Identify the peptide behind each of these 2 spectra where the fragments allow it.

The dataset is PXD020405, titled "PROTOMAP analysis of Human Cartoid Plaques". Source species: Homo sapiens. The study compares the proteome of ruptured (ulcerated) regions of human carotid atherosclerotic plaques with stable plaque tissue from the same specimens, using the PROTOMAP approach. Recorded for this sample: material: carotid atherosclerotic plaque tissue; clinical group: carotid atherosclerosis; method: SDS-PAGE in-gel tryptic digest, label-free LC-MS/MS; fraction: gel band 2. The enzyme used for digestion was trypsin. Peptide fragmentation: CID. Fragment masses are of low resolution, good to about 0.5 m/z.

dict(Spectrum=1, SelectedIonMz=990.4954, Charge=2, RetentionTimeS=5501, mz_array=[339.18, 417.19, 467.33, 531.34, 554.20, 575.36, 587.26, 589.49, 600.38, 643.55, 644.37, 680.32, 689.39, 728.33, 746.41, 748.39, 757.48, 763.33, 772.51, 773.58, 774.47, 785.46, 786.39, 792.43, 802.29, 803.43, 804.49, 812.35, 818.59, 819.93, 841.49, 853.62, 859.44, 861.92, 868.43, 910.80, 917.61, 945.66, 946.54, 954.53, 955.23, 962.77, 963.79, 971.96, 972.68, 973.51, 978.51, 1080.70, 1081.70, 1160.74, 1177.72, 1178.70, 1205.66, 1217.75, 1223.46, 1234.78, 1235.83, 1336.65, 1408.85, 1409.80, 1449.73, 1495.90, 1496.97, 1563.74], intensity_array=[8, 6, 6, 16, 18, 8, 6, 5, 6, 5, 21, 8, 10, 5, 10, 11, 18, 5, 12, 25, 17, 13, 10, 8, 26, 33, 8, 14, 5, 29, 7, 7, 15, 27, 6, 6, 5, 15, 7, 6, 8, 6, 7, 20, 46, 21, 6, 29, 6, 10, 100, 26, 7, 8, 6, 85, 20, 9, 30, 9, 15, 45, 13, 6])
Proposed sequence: EQVQSC(pam)GPPPELLNGNVK
Conf.: 75%
Other candidates: anything else 25%
Interpreted peaks: y4 (417.19), y5 (531.34), y6 (644.37), y7 (757.48), y10 (1080.70), y11 (1177.72), y11 2+ (589.49), y12 (1234.78), y13 (1408.85), y14 (1495.90), y14 2+ (748.39), b6 (746.41), b7 (803.43), b11 (1223.46), b12 (1336.65), b13 (1449.73), b14 (1563.74), y11-NH3 (1160.74), y12-NH3 (1217.75), b3-H2O (339.18), b4-H2O (467.33), b5-H2O (554.20), b6-H2O (728.33), b7-H2O (785.46), b11-H2O (1205.66), b7 iso1 (804.49), y10 iso1 (1081.70), y11 iso1 (1178.70), y12 iso1 (1235.83), y13 iso1 (1409.80), y14 iso1 (1496.97)

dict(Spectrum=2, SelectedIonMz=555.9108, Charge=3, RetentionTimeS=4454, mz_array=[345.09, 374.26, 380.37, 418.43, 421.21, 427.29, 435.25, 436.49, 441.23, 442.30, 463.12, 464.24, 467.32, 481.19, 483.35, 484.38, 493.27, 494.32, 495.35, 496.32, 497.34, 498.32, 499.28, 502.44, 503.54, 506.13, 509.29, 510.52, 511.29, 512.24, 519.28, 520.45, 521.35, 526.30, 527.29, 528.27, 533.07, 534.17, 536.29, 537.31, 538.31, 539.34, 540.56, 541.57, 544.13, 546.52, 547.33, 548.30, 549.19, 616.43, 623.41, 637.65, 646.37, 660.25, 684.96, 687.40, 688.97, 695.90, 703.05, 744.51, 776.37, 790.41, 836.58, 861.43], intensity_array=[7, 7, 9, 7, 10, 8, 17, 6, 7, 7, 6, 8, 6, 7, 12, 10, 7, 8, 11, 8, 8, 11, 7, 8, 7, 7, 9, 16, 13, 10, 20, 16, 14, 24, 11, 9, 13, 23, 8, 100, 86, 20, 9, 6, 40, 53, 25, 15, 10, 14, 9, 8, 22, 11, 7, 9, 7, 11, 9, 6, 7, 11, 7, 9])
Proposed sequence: DC(cam)VGDVTENQIC(pam)NK
Conf.: 40%
Other candidates: anything else 60%
Interpreted peaks: y3 (435.25), y4 (548.30), y6 (790.41), y12 2+ (695.90), b7 2+ (374.26), b11 2+ (616.43), b6 or y11 2+ (646.37)